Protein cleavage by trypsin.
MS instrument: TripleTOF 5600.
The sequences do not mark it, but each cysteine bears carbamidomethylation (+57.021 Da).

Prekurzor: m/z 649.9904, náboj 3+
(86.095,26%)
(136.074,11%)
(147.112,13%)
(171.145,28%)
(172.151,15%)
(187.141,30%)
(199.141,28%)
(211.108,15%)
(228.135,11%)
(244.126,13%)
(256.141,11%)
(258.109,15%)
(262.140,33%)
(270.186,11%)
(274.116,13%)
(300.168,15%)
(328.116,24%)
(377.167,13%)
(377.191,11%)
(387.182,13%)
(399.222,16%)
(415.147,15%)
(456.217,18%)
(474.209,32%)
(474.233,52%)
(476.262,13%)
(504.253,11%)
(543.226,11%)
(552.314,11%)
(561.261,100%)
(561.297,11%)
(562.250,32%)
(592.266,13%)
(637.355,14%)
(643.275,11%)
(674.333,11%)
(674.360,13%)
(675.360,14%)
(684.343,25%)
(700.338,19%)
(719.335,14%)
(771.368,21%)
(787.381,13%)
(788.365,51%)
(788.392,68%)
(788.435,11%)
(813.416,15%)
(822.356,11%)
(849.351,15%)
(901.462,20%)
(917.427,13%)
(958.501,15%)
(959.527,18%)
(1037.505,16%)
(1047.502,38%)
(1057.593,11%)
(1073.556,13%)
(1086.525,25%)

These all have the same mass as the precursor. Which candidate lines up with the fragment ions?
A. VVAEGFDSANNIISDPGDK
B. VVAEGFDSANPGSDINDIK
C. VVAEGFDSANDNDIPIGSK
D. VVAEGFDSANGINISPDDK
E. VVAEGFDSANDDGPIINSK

VVAEGFDSANGINISPDDK (D). Number of matched b and y ions: 6 for A, 5 for B, 5 for C, 11 for D and 5 for E.

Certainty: 0.99
Ion assignments:
L/I immonium: 86.095
y1: 147.112
b2: 199.141
y2-H2O: 244.126
AEG internal: 258.109
y2: 262.140
b3: 270.186
PDD internal: 328.116
y3: 377.167
b4: 399.222
SPDD internal: 415.147
y4-H2O: 456.217
y5: 561.261
y6: 674.333
b7-H2O: 700.338
y7: 788.365
y8: 901.462
y9: 958.501